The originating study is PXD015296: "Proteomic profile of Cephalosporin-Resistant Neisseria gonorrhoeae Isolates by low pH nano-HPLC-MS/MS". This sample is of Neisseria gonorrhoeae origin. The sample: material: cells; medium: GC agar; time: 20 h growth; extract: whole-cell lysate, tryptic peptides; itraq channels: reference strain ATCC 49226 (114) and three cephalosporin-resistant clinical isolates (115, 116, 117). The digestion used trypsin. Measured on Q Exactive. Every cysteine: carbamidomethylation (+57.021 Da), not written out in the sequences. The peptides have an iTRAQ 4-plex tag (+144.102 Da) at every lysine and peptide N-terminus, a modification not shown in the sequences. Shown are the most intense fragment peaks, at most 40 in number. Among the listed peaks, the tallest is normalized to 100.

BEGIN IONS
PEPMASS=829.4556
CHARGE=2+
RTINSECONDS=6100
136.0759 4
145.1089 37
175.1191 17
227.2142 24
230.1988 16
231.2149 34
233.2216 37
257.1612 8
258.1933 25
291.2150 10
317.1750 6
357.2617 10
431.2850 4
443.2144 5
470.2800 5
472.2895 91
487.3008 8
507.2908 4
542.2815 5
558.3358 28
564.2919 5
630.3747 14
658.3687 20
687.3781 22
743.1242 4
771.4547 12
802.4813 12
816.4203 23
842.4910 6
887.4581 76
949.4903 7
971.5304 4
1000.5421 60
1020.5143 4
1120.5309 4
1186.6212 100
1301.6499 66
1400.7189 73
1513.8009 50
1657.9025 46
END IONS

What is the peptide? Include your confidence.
{"IVDWLAEEAGGVVR": 0.99}

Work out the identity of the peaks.
1186.62: y11
472.29: b3
887.46: y9
1400.72: y13
1301.65: y12
1000.54: y10
1657.90: parent
145.11: tag ion
558.34: y6
258.19: b1
816.42: y8
687.38: y7
658.37: b4
175.12: y1
230.20: a1
630.37: a4
771.45: b5
357.26: b2
257.16: y2-NH3
487.30: y5
842.49: b6
443.21: int LAEE
971.53: b7

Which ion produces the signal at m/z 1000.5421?
The ion y10 accounts for m/z 1000.5421: the last 10 residues (LAEEAGGVVR), charge 1+.

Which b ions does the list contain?
b1, b2, b3, b4, b5, b6 and b7.

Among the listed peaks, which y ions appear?
y1, y5, y6, y7, y8, y9, y10, y11, y12 and y13.